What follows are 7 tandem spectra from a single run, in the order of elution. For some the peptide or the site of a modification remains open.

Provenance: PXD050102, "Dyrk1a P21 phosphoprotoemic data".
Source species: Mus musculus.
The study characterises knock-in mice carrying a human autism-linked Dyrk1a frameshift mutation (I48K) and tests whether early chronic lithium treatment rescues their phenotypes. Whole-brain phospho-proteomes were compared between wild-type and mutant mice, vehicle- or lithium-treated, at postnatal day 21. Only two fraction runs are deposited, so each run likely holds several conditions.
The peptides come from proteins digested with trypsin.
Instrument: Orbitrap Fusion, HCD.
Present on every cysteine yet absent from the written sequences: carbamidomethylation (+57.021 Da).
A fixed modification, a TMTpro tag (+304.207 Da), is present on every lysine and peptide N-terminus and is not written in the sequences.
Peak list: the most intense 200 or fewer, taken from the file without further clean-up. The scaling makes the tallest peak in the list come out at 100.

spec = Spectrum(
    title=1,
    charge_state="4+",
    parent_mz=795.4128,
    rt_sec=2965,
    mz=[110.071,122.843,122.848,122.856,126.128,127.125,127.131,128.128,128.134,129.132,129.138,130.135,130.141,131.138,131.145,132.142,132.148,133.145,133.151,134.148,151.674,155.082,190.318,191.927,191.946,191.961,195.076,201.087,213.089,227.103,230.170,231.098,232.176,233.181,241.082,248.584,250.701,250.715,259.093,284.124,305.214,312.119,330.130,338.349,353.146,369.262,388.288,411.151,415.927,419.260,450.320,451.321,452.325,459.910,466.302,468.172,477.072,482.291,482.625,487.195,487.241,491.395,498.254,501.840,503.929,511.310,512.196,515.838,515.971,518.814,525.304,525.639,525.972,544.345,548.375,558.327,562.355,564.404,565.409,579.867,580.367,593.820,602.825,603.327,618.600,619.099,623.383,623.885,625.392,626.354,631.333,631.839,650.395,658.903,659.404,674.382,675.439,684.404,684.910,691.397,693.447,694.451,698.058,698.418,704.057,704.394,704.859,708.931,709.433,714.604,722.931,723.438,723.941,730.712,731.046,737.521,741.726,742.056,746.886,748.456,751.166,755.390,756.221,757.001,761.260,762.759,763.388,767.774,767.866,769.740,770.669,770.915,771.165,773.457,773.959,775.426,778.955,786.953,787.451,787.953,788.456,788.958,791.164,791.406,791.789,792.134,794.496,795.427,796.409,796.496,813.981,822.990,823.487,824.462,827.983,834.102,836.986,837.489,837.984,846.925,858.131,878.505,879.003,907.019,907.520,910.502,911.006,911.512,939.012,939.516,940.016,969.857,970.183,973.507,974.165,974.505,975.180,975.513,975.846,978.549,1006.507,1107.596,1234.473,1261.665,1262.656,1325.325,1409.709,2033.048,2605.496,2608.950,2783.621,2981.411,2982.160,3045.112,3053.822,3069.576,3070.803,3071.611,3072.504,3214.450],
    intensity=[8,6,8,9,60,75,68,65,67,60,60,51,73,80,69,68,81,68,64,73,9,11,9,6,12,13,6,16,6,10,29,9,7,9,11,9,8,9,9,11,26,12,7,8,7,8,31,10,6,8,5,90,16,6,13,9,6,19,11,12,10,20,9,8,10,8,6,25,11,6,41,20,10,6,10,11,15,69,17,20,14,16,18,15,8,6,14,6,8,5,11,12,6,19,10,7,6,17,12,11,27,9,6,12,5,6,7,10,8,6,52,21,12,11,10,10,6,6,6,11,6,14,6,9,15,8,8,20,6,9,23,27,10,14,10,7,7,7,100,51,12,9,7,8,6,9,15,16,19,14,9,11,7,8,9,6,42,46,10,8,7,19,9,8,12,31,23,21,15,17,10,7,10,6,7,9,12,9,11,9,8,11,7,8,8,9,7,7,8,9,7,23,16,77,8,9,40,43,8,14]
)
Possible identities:
1) KGHVQSAQEVM(+15.99)GPES(+79.97)DTELK (moderate)
2) KGHVQSAQEVM(+15.99)GPESDT(+79.97)ELK (very weak)
Protein match: Nuclear receptor coactivator 7 (Ncoa7, Q6DFV7)
Location: 458-477
Protein's organism: Mus musculus
Annotation (top candidate): [(787.451, "b(9) 2+"), (451.321, "y(1)"), (132.148, "reporter ion"), (131.138, "reporter ion"), (127.125, "reporter ion"), (130.141, "reporter ion"), (134.148, "reporter ion"), (564.404, "y(2)"), (131.145, "reporter ion"), (127.131, "reporter ion"), (132.142, "reporter ion"), (133.145, "reporter ion"), (128.134, "reporter ion"), (128.128, "reporter ion"), (133.151, "reporter ion"), (126.128, "reporter ion"), (129.132, "reporter ion"), (129.138, "reporter ion"), (722.931, "b(8) 2+"), (787.953, "b(9) 2+ isotope"), (130.135, "reporter ion"), (837.489, "b(10) 2+ isotope"), (836.986, "b(10) 2+"), (525.304, "b(9) 3+"), (910.502, "b(11) 2+"), (693.447, "y(3)"), (770.915, "prec-H3PO4 4+"), (305.214, "whole tag"), (515.838, "b(4) 2+"), (911.006, "b(11) 2+ isotope"), (911.512, "b(11) 2+ 2nd isotope"), (723.438, "b(8) 2+ isotope"), (525.639, "b(9) 3+ isotope"), (579.867, "b(5) 2+"), (658.903, "b(7) 2+"), (482.291, "b(8) 3+"), (602.825, "y(8)-H3PO4 2+"), (939.516, "b(12) 2+ isotope"), (565.409, "y(2) isotope"), (452.325, "y(1) isotope"), (939.012, "b(12) 2+"), (603.327, "y(8)-H3PO4 2+ isotope"), (623.383, "b(6) 2+"), (580.367, "b(5) 2+ isotope"), (466.302, "b(3) 2+"), (631.839, "y(9)-H3PO4 2+ isotope"), (723.941, "b(8) 2+ 2nd isotope"), (788.456, "b(9) 2+ 2nd isotope"), (558.327, "b(10) 3+"), (631.333, "y(9)-H3PO4 2+"), (482.625, "b(8) 3+ isotope"), (1107.596, "y(7)-H3PO4"), (284.124, "internal-GPE"), (155.082, "internal-GP"), (659.404, "b(7) 2+ isotope"), (227.103, "internal-PE"), (737.521, "b(1)"), (837.984, "b(10) 2+ 2nd isotope"), (940.016, "b(12) 2+ 2nd isotope"), (771.165, "prec-H3PO4 4+ isotope"), (525.972, "b(9) 3+ 2nd isotope"), (694.451, "y(3) isotope"), (788.958, "b(9) 2+ 3rd isotope"), (231.098, "internal-TE"), (978.549, "y(6)-H3PO4"), (827.983, "b(10)-H2O 2+"), (110.071, "imm. H"), (1261.665, "y(9)-H3PO4"), (369.262, "b(1) 2+"), (791.164, "prec-NH3 4+"), (675.439, "y(3)-H2O"), (213.089, "internal-TE-H2O"), (415.927, "b(6) 3+"), (623.885, "b(6) 2+ isotope")]

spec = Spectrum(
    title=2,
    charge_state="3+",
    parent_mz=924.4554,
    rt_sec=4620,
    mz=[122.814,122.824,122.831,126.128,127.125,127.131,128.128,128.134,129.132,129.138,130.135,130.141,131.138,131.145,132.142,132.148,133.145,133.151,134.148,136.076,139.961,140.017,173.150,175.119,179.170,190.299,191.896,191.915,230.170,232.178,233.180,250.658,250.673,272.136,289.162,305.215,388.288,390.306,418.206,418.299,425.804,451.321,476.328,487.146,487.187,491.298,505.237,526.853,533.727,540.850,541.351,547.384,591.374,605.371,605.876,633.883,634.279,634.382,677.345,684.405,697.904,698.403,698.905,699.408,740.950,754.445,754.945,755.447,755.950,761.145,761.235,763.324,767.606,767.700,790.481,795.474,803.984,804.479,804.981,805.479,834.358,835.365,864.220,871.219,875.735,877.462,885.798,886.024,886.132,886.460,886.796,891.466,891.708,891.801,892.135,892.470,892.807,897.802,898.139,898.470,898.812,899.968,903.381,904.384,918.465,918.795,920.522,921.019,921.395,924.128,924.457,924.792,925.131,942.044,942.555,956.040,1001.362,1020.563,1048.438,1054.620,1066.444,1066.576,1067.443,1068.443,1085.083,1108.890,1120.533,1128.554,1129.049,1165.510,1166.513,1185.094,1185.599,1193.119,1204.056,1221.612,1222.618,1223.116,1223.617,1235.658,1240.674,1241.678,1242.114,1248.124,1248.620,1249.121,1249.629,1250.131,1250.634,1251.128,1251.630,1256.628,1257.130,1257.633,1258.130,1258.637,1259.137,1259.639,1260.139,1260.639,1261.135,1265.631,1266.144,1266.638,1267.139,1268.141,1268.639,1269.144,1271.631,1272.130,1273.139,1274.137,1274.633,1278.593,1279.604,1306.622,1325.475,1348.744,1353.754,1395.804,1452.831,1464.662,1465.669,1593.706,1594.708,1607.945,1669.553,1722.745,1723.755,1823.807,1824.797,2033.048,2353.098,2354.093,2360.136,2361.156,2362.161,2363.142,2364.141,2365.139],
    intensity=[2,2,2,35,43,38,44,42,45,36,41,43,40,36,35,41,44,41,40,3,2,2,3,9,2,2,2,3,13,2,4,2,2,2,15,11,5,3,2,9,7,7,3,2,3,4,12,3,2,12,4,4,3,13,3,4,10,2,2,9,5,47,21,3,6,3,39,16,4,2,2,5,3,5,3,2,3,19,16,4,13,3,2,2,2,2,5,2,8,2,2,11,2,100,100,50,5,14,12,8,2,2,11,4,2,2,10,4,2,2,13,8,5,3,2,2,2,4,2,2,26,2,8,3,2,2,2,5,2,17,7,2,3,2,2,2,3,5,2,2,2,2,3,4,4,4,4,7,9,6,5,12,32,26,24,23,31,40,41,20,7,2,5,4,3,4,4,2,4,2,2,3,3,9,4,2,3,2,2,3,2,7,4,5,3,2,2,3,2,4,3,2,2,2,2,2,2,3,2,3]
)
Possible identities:
1) LKTEEGEIVYS(+79.97)AEESENR (very strong)
Matched intensity: 71%
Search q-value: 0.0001
Protein match: Heterogeneous nuclear ribonucleoprotein L-like (Hnrnpll, Q921F4)
Location: 27-44
Protein's organism: Mus musculus
Annotation: [(892.135, "prec-H3PO4 3+ isotope"), (891.801, "prec-H3PO4 3+"), (892.470, "prec-H3PO4 3+ 2nd isotope"), (698.403, "b(7) 2+"), (129.132, "reporter ion"), (133.145, "reporter ion"), (128.128, "reporter ion"), (130.141, "reporter ion"), (127.125, "reporter ion"), (128.134, "reporter ion"), (132.148, "reporter ion"), (130.135, "reporter ion"), (133.151, "reporter ion"), (134.148, "reporter ion"), (131.138, "reporter ion"), (754.945, "b(8) 2+"), (127.131, "reporter ion"), (129.138, "reporter ion"), (131.145, "reporter ion"), (132.142, "reporter ion"), (126.128, "reporter ion"), (1066.444, "y(9)-H3PO4"), (698.905, "b(7) 2+ isotope"), (804.479, "b(9) 2+"), (1165.510, "y(10)-H3PO4"), (755.447, "b(8) 2+ isotope"), (804.981, "b(9) 2+ isotope"), (289.162, "y(2)"), (924.457, "prec 3+"), (605.371, "b(5) 2+"), (834.358, "y(7)"), (540.850, "b(4) 2+"), (505.237, "y(4)"), (903.381, "y(8)-H3PO4"), (305.215, "whole tag"), (634.279, "y(5)"), (920.522, "b(11)-H3PO4 2+"), (1278.593, "y(11)-H3PO4"), (418.299, "b(1)"), (175.119, "y(1)"), (1250.634, "b(17)-H3PO4 2+ isotope"), (924.792, "prec 3+ isotope"), (1067.443, "y(9)-H3PO4 isotope"), (425.804, "b(2) 2+"), (1250.131, "b(17)-H3PO4 2+"), (1464.662, "y(13)-H3PO4"), (1166.513, "y(10)-H3PO4 isotope"), (1251.128, "b(17)-H3PO4 2+ 2nd isotope"), (925.131, "prec 3+ 2nd isotope"), (1593.706, "y(14)-H3PO4"), (1251.630, "b(17)-H3PO4 2+ 3rd isotope"), (763.324, "y(6)"), (1128.554, "y(17)-H3PO4 2+"), (892.807, "prec-H3PO4 3+ 3rd isotope"), (541.351, "b(4) 2+ isotope"), (805.479, "b(9) 2+ 2nd isotope"), (904.384, "y(8)-H3PO4 isotope"), (1465.669, "y(13)-H3PO4 isotope"), (921.019, "b(11)-H3PO4 2+ isotope"), (1279.604, "y(11)-H3PO4 isotope"), (755.950, "b(8) 2+ 2nd isotope"), (1823.807, "y(16)-H3PO4"), (633.883, "b(6) 2+"), (1020.563, "b(13)-H3PO4 2+"), (1824.797, "y(16)-H3PO4 isotope"), (835.365, "y(7) isotope"), (1395.804, "b(7)"), (390.306, "a(1)"), (1594.708, "y(14)-H3PO4 isotope"), (136.076, "imm. Y"), (605.876, "b(5) 2+ isotope"), (1068.443, "y(9)-H3PO4 2nd isotope"), (699.408, "b(7) 2+ 2nd isotope"), (1722.745, "y(15)-H3PO4"), (1242.114, "b(16) 2+"), (476.328, "b(3) 2+"), (956.040, "b(12)-H3PO4 2+"), (1001.362, "y(8)"), (533.727, "y(9)-H3PO4 2+"), (1193.119, "b(16)-H3PO4 2+"), (1085.083, "b(14)-H3PO4 2+"), (1723.755, "y(15)-H3PO4 isotope"), (272.136, "y(2)-NH3"), (634.382, "b(6) 2+ isotope"), (918.795, "prec-H2O 3+ isotope"), (1129.049, "y(17)-H3PO4 2+ isotope"), (1607.945, "b(9)"), (418.206, "y(3)"), (795.474, "b(9)-H2O 2+"), (918.465, "prec-H2O 3+")]

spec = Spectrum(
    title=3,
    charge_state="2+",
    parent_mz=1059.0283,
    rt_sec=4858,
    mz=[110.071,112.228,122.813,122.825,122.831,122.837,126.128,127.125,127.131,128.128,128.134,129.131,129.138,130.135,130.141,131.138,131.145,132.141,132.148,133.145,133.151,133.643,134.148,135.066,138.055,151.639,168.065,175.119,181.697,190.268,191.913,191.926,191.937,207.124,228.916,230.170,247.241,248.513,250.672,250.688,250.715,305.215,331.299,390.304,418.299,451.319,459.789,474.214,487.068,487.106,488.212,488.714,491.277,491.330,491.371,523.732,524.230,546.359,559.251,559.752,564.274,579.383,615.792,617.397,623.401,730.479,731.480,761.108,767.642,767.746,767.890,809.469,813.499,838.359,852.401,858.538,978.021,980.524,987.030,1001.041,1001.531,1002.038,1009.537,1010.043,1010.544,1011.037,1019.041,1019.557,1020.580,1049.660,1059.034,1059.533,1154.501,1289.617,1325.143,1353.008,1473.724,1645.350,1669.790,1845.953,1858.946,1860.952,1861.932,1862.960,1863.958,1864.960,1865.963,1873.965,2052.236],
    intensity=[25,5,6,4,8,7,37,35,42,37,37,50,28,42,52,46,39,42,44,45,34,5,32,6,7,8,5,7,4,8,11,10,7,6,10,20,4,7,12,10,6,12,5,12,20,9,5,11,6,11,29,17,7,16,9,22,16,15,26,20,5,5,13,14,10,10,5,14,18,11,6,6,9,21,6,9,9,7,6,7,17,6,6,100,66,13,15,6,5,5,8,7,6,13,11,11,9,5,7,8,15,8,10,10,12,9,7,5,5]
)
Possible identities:
1) LQALQS(+79.97)QASLESSSQR (weak)
2) LQALQSQAS(+79.97)LESSSQR (very weak)
Protein match: Glutamine and serine-rich protein 1 (Qser1, A0A338P6K9)
Location: 624-639
Protein's organism: Mus musculus
Annotation (top candidate): [(1010.043, "prec-H3PO4 2+"), (1010.544, "prec-H3PO4 2+ isotope"), (130.141, "reporter ion"), (129.131, "reporter ion"), (131.138, "reporter ion"), (133.145, "reporter ion"), (132.148, "reporter ion"), (130.135, "reporter ion"), (132.141, "reporter ion"), (127.131, "reporter ion"), (131.145, "reporter ion"), (128.134, "reporter ion"), (128.128, "reporter ion"), (126.128, "reporter ion"), (127.125, "reporter ion"), (133.151, "reporter ion"), (134.148, "reporter ion"), (129.138, "reporter ion"), (418.299, "b(1)"), (546.359, "b(2)"), (617.397, "b(3)"), (1289.617, "y(12)-H3PO4"), (1011.037, "prec-H3PO4 2+ 2nd isotope"), (390.304, "a(1)"), (305.215, "whole tag"), (730.479, "b(4)"), (1473.724, "y(14)-H3PO4"), (858.538, "b(5)"), (1059.034, "prec 2+"), (1059.533, "prec 2+ isotope"), (175.119, "y(1)"), (564.274, "y(5)"), (731.480, "b(4) isotope")]

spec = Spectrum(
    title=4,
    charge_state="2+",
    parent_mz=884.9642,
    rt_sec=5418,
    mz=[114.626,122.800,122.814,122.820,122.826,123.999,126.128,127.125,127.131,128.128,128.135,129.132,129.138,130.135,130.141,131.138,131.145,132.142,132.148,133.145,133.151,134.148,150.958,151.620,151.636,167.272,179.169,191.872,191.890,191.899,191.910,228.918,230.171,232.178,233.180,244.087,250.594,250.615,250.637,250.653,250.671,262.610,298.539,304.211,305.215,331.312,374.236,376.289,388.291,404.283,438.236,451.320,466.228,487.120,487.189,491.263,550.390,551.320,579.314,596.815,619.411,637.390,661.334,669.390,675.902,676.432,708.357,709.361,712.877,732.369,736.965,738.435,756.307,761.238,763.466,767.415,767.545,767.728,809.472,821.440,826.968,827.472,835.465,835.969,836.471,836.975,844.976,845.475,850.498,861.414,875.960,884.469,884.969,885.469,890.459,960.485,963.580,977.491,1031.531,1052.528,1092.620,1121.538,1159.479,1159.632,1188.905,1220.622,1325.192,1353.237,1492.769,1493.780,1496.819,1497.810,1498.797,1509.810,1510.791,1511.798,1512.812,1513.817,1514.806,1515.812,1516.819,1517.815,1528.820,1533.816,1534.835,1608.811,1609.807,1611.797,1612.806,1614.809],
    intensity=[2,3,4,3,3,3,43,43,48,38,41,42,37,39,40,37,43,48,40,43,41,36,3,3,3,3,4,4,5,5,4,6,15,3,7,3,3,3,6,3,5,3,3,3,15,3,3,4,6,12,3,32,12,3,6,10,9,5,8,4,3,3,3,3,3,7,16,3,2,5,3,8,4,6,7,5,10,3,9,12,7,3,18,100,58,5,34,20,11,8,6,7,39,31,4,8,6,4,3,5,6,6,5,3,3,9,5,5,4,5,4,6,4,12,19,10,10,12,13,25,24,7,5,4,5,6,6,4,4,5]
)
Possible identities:
1) Y(+79.97)LAEVATGEK (strong)
Matched intensity: 46%
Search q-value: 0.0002
Protein match: 14-3-3 protein gamma (Ywhag, P61982)
Location: 133-142
Protein's organism: Mus musculus
Annotation: [(127.131, "reporter ion"), (132.142, "reporter ion"), (133.145, "reporter ion"), (127.125, "reporter ion"), (126.128, "reporter ion"), (131.145, "reporter ion"), (129.132, "reporter ion"), (133.151, "reporter ion"), (128.135, "reporter ion"), (132.148, "reporter ion"), (130.141, "reporter ion"), (130.135, "reporter ion"), (128.128, "reporter ion"), (131.138, "reporter ion"), (129.138, "reporter ion"), (134.148, "reporter ion"), (451.320, "y(1)"), (305.215, "whole tag"), (809.472, "y(5)"), (960.485, "b(5)"), (861.414, "b(4)"), (738.435, "y(4)"), (732.369, "b(3)"), (637.390, "y(3)"), (1031.531, "b(6)"), (661.334, "b(2)")]

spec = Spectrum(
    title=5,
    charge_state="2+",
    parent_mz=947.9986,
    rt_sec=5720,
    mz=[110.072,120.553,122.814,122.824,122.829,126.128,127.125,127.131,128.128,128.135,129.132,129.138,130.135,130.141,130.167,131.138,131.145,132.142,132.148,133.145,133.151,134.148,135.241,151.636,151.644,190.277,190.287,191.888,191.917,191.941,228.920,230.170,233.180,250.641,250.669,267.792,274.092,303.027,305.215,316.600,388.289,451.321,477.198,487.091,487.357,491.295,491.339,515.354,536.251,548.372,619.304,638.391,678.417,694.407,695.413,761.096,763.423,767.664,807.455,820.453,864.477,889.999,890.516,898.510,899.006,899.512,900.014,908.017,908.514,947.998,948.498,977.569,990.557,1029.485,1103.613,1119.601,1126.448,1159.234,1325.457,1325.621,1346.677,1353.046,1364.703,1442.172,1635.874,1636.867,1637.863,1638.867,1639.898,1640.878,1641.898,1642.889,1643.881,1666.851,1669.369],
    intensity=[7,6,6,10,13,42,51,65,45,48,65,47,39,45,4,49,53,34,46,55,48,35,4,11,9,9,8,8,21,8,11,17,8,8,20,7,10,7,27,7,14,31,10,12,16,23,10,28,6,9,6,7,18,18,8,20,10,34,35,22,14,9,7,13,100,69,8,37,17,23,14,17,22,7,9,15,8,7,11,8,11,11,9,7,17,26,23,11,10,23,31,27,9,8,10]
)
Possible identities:
1) PLYEGLGS(+79.97)GGEK (very strong)
Matched intensity: 64%
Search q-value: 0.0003
Protein match: Actin-related protein 10 (Actr10, Q9QZB7)
Location: 2-13
Protein's organism: Mus musculus
Annotation: [(899.006, "prec-H3PO4 2+"), (899.512, "prec-H3PO4 2+ isotope"), (129.132, "reporter ion"), (127.131, "reporter ion"), (133.145, "reporter ion"), (131.145, "reporter ion"), (127.125, "reporter ion"), (131.138, "reporter ion"), (128.135, "reporter ion"), (133.151, "reporter ion"), (129.138, "reporter ion"), (132.148, "reporter ion"), (130.141, "reporter ion"), (128.128, "reporter ion"), (126.128, "reporter ion"), (130.135, "reporter ion"), (134.148, "reporter ion"), (807.455, "b(4)"), (132.142, "reporter ion"), (451.321, "y(1)"), (515.354, "b(2)"), (305.215, "whole tag"), (947.998, "prec 2+"), (820.453, "y(6)-H3PO4"), (990.557, "y(8)-H3PO4"), (694.407, "y(4)"), (678.417, "b(3)"), (977.569, "b(6)"), (487.357, "a(2)"), (1119.601, "y(9)-H3PO4"), (948.498, "prec 2+ isotope"), (864.477, "b(5)"), (1346.677, "b(11)-H3PO4"), (763.423, "y(5)-H3PO4"), (1103.613, "b(8)-H3PO4"), (695.413, "y(4) isotope"), (900.014, "prec-H3PO4 2+ 2nd isotope"), (536.251, "y(8)-NH3 2+")]

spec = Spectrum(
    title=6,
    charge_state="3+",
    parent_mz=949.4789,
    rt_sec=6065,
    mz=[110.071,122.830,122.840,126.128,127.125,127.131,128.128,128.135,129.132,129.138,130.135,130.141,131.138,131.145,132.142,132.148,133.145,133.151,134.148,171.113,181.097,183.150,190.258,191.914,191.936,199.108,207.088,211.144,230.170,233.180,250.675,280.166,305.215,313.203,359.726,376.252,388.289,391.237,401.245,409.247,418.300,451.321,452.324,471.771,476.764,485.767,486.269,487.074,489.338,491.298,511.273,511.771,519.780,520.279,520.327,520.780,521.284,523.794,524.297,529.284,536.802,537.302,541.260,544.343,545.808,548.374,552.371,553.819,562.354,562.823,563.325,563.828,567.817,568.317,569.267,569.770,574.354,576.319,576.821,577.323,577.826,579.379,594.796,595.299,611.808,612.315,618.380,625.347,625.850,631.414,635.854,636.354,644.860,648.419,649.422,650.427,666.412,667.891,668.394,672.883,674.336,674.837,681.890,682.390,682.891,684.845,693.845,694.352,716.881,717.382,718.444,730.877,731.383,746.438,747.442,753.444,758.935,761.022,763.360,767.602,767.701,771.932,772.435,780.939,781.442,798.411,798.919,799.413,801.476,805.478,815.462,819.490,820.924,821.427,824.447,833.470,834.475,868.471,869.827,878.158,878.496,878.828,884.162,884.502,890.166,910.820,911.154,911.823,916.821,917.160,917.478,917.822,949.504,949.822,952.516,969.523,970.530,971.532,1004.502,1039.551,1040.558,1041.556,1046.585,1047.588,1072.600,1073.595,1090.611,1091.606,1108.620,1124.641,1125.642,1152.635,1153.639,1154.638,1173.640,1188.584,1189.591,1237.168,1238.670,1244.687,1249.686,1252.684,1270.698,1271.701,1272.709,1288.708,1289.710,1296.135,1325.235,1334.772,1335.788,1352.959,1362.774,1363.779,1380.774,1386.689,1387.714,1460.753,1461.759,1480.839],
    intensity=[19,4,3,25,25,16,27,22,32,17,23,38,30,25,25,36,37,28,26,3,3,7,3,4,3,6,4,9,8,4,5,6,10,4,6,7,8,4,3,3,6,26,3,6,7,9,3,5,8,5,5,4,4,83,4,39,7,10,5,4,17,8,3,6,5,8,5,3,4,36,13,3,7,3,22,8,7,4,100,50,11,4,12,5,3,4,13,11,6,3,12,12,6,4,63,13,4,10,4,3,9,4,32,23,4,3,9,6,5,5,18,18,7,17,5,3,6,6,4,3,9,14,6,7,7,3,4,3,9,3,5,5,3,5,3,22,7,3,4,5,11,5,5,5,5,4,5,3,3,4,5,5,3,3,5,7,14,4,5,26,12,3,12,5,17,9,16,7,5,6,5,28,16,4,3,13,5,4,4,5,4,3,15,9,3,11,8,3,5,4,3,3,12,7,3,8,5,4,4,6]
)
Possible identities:
1) ALEQSHS(+79.97)LPLPTPSSTS(+79.97)PTK (very strong)
Matched intensity: 71%
Protein match: Guanine nucleotide exchange factor DBS (Mcf2l, Q64096)
Location: 960-979
Protein's organism: Mus musculus
Annotation: [(576.821, "b(8)-H3PO4 2+"), (520.279, "b(7)-H3PO4 2+"), (649.422, "y(3)"), (577.323, "b(8)-H3PO4 2+ isotope"), (520.780, "b(7)-H3PO4 2+ isotope"), (130.141, "reporter ion"), (133.145, "reporter ion"), (132.148, "reporter ion"), (129.132, "reporter ion"), (681.890, "b(10)-H3PO4 2+"), (131.138, "reporter ion"), (133.151, "reporter ion"), (1152.635, "b(8)-H3PO4"), (128.128, "reporter ion"), (1039.551, "b(7)-H3PO4"), (134.148, "reporter ion"), (451.321, "y(1)"), (126.128, "reporter ion"), (132.142, "reporter ion"), (127.125, "reporter ion"), (131.145, "reporter ion"), (682.390, "b(10)-H3PO4 2+ isotope"), (130.135, "reporter ion"), (128.135, "reporter ion"), (833.470, "b(5)"), (569.267, "b(7) 2+"), (110.071, "imm. H"), (718.444, "y(4)-H3PO4"), (730.877, "b(10) 2+"), (129.138, "reporter ion"), (746.438, "b(4)"), (127.131, "reporter ion"), (1153.639, "b(8)-H3PO4 isotope"), (1090.611, "y(8)-H3PO4"), (970.530, "b(6)"), (618.380, "b(3)"), (650.427, "y(3) isotope"), (1188.584, "y(8)"), (1040.558, "b(7)-H3PO4 isotope"), (1362.774, "b(10)-H3PO4"), (594.796, "y(8) 2+"), (1288.708, "y(10)-H3PO4"), (577.826, "b(8)-H3PO4 2+ 2nd isotope"), (625.347, "b(9)-H3PO4 2+"), (305.215, "whole tag"), (674.336, "b(9) 2+"), (211.144, "internal-LP"), (485.767, "b(6) 2+"), (693.845, "y(10) 2+"), (1289.710, "y(10)-H3PO4 isotope"), (489.338, "b(2)"), (569.770, "b(7) 2+ isotope"), (1386.689, "y(10)"), (376.252, "b(1)"), (521.284, "b(7)-H3PO4 2+ 2nd isotope"), (1363.779, "b(10)-H3PO4 isotope"), (731.383, "b(10) 2+ isotope"), (1091.606, "y(8)-H3PO4 isotope"), (476.764, "b(6)-H2O 2+"), (780.939, "b(12)-H3PO4 2+"), (183.150, "internal-LP-CO"), (834.475, "b(5) isotope"), (781.442, "b(12)-H3PO4 2+ isotope"), (625.850, "b(9)-H3PO4 2+ isotope"), (694.352, "y(10) 2+ isotope"), (359.726, "y(4)-H3PO4 2+"), (644.860, "y(10)-H3PO4 2+"), (199.108, "internal-PT"), (815.462, "b(5)-H2O"), (552.371, "y(2)"), (819.490, "y(5)-H3PO4"), (595.299, "y(8) 2+ isotope"), (952.516, "b(6)-H2O"), (821.427, "b(12)-H2O 2+ isotope"), (1004.502, "y(6)"), (1189.591, "y(8) isotope"), (747.442, "b(4) isotope"), (545.808, "y(8)-H3PO4 2+"), (674.837, "b(9) 2+ isotope"), (1460.753, "b(10)"), (1461.759, "b(10) isotope"), (798.919, "y(12) 2+"), (1154.638, "b(8)-H3PO4 2nd isotope"), (1249.686, "b(9)-H3PO4"), (917.160, "prec-H3PO4 3+ isotope"), (971.532, "b(6) isotope"), (682.891, "b(10)-H3PO4 2+ 2nd isotope"), (409.247, "internal-PLPT"), (820.924, "b(12)-H2O 2+"), (1041.556, "b(7)-H3PO4 2nd isotope"), (805.478, "a(5)"), (171.113, "internal-PT-CO"), (684.845, "y(10)-H2O 2+"), (452.324, "y(1) isotope"), (181.097, "internal-PT-H2O"), (798.411, "y(4)-H2O"), (486.269, "b(6) 2+ isotope"), (916.821, "prec-H3PO4 3+"), (631.414, "y(3)-H2O")]

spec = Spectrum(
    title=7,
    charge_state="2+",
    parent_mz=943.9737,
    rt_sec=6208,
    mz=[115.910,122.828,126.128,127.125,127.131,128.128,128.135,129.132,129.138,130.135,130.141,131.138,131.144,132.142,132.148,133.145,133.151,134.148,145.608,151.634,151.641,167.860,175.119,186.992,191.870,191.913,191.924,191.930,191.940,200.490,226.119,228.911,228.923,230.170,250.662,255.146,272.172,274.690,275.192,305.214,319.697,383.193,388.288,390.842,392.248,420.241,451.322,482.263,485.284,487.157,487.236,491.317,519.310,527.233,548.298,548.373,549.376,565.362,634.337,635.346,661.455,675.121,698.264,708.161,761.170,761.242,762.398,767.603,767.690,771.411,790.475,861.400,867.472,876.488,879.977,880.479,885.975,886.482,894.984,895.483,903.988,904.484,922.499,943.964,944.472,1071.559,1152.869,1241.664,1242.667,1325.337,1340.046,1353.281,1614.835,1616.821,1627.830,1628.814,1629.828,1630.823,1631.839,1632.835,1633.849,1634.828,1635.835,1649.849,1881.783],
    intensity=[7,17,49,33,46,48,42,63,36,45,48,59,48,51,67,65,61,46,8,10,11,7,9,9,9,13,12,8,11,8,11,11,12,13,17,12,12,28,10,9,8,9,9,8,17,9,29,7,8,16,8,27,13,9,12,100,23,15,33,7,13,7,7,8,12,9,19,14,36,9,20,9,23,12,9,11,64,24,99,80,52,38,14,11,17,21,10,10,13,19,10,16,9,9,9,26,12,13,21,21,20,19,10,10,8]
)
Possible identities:
1) SSS(+79.97)GLGFPVGEVNPR (moderate)
2) SS(+79.97)SGLGFPVGEVNPR (very weak)
Protein match: Dendrin (Ddn, Q80TS7)
Location: 545-559
Protein's organism: Mus musculus
Annotation (top candidate): [(894.984, "prec-H3PO4 2+"), (895.483, "prec-H3PO4 2+ isotope"), (132.148, "reporter ion"), (133.145, "reporter ion"), (129.132, "reporter ion"), (133.151, "reporter ion"), (131.138, "reporter ion"), (132.142, "reporter ion"), (126.128, "reporter ion"), (131.144, "reporter ion"), (130.141, "reporter ion"), (128.128, "reporter ion"), (127.131, "reporter ion"), (134.148, "reporter ion"), (130.135, "reporter ion"), (128.135, "reporter ion"), (129.138, "reporter ion"), (127.125, "reporter ion"), (867.472, "y(8)"), (1071.559, "y(10)"), (392.248, "b(1)"), (922.499, "b(7)-H3PO4"), (1242.667, "y(12) isotope"), (272.172, "y(2)"), (548.298, "b(3)-H3PO4"), (255.146, "y(2)-NH3"), (1241.664, "y(12)"), (1614.835, "b(14)-H3PO4"), (175.119, "y(1)"), (305.214, "whole tag"), (485.284, "y(4)")]